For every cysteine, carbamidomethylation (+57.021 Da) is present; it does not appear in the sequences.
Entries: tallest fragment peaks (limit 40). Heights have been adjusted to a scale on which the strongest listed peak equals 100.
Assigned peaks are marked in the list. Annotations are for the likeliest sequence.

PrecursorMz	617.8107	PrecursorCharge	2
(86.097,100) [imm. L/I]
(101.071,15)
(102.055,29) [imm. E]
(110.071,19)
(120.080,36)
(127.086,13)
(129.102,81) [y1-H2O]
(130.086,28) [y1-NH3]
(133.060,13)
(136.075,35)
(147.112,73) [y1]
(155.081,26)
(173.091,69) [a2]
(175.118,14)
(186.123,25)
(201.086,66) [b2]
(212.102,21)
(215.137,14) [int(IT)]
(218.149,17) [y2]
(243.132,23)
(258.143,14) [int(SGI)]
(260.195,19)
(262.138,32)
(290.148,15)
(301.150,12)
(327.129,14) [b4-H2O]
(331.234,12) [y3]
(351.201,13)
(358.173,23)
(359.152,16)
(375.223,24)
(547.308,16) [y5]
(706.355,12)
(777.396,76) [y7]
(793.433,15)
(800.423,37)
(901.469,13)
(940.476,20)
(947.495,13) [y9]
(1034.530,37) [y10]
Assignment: AESGITETDIAK (confidence 99%)
Modified residues: none | Molecular formula: C51H87N13O22 | Precursor mass error: -1.6 ppm | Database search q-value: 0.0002 | Neutral mass: 1233.607 Da

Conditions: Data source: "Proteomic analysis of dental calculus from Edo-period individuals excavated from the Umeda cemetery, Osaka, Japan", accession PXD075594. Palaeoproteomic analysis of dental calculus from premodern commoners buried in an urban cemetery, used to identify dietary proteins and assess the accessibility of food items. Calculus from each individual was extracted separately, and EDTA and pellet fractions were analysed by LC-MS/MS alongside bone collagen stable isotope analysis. The sample: organism: Homo sapiens; material: dental calculus (archaeological). Proteins were proteolysed with trypsin. Measured on Q Exactive Plus (HCD).